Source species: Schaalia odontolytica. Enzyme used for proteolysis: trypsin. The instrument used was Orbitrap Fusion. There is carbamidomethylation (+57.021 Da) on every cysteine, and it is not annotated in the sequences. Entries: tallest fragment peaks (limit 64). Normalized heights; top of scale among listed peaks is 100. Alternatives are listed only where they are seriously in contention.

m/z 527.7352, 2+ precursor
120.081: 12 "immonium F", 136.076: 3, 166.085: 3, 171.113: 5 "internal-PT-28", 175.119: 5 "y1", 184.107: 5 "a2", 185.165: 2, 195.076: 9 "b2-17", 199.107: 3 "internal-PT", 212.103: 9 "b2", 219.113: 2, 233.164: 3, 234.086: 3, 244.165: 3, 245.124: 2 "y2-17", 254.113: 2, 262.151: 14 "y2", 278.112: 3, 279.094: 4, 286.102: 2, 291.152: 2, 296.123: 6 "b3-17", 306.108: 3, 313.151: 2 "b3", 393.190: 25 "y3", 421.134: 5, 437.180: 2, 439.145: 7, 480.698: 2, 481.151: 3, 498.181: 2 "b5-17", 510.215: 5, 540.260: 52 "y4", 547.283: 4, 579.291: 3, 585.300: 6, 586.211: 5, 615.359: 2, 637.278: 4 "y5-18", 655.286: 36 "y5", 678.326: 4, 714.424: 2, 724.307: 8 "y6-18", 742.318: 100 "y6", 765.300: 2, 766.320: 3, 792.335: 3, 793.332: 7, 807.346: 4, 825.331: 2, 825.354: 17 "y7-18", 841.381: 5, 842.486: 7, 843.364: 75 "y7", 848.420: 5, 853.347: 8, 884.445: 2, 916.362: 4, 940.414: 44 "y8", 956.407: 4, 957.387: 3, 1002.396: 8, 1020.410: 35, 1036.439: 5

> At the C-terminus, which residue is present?
Arginine, symbol R.

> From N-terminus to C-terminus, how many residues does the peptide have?
It has 9 residues.

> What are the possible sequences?
NPTSDFMSR
Probability: 99%

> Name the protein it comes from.
ABC transporter substrate-binding protein (APY09_03500, A0A0V8RZI8), residues 165 to 173 (other genes whose proteins hold it: 2).